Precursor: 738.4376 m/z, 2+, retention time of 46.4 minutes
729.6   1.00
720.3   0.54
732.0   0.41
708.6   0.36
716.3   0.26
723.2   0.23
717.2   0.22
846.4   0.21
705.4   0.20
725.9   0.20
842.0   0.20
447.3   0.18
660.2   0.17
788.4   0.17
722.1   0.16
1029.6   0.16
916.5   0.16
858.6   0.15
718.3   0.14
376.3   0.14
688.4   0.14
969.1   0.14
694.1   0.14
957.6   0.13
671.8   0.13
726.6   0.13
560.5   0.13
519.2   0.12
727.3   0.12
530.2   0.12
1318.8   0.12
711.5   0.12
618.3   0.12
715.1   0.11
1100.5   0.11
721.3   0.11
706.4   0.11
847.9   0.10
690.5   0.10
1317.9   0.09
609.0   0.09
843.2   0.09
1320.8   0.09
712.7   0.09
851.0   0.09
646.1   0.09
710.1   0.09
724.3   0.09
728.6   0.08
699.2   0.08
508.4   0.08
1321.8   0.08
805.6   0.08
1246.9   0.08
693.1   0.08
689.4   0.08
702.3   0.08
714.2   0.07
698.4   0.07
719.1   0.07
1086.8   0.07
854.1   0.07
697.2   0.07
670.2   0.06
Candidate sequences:
* (tmt)-C(cam)EVK(ac)QIAK(tmt) (almost certain)
Mods: a TMT 6/10/11-plex tag on the N-terminus, carbamidomethylation on C1, acetylation on K4 and a TMT 6/10/11-plex tag on K8; Calculated monoisotopic mass: 1474.8583 Da; Error: +1.6 ppm; Backbone bonds with an ion: 7 of 7; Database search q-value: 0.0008; Protein: Rho guanine nucleotide exchange factor 10 (ARHGEF10, O15013); Measured neutral mass: 1474.861 Da; Stretches of unproven order: none
What each peak is: {"y1 +K(tmt)": 376.3, "y2 +A": 447.3, "y3 +I": 560.5, "y4 +Q": 688.4, "y5 +K(ac)": 858.6, "y6 +V": 957.6, "y7 +E": 1086.8, "b2 +(tmt)-C(cam)E": 519.2, "b3 +V": 618.3, "b4 +K(ac)": 788.4, "b5 +Q": 916.5, "b6 +I": 1029.6, "b7 +A": 1100.5, "p-H2O++": 729.6, "y4 M+1": 689.4}

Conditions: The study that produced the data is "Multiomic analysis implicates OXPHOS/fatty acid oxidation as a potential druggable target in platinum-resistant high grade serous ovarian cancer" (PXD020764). Sample species: Homo sapiens. Paired high grade serous ovarian cancer cell lines taken from three patients before and after acquiring platinum resistance were treated with carboplatin (8 and 24 hours) or vehicle, in biological triplicate, and profiled by multiomics to find pathways linked to resistance. These runs are the acetylome of the cell lines, multiplexed as six TMT-10plex groups, each with a pooled bridge channel. Experimental condition: material: cells; health: high grade serous ovarian cancer; extract: acetyl-lysine peptide enrichment (acetylome); multiplexed conditions: cell line pairs (platinum-sensitive and resistant), carboplatin 8 h, 24 h or vehicle, plus bridge channel. Proteolysis: trypsin. Spectra from Orbitrap Fusion, fragmentation method CID. Fragment tolerance: 0.5 m/z.